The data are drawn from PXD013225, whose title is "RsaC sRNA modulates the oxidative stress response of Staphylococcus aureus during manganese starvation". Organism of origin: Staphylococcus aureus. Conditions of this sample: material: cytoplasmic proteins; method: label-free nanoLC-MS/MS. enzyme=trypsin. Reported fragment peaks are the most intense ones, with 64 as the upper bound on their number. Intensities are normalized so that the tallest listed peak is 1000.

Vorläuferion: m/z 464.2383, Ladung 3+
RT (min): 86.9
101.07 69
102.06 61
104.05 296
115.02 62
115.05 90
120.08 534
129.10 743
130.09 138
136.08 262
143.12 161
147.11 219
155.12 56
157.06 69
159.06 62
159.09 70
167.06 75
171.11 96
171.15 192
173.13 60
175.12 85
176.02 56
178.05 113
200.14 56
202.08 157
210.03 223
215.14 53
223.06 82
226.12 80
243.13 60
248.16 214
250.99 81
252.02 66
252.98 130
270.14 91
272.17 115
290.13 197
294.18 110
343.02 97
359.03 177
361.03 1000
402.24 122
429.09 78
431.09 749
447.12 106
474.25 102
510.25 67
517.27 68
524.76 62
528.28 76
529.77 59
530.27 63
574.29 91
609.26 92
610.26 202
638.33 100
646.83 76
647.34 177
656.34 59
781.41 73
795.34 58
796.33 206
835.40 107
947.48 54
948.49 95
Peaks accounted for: 147.11 y1, 294.18 y2, 528.28 y4, 656.34 y5, 474.25 y7++, 202.08 b2, 129.10 y1-H2O, 130.09 y1-NH3, 529.77 y8-H2O++, 101.07 imm. Q, 102.06 imm. E, 120.08 imm. F, 136.08 imm. Y, 530.27 y8-H2O++ iso1
First choice: SNIEYKQAYFK (prob. 99%)
Mods: none | Monoisotopic mass: 1389.6929 Da | Mass error: +0.1 ppm | Matched intensity: 28% | Cleavages seen: 6 of 10 | Protein: Adenylosuccinate synthetase (purA, P65884) | Residues: 162-172 | Species: Staphylococcus aureus
Likely also present: VVDKINFGDGVAR (3+), giving 175.12 y1, 402.24 y4, 517.27 y5, 574.29 y6, 835.40 y8, 948.49 y9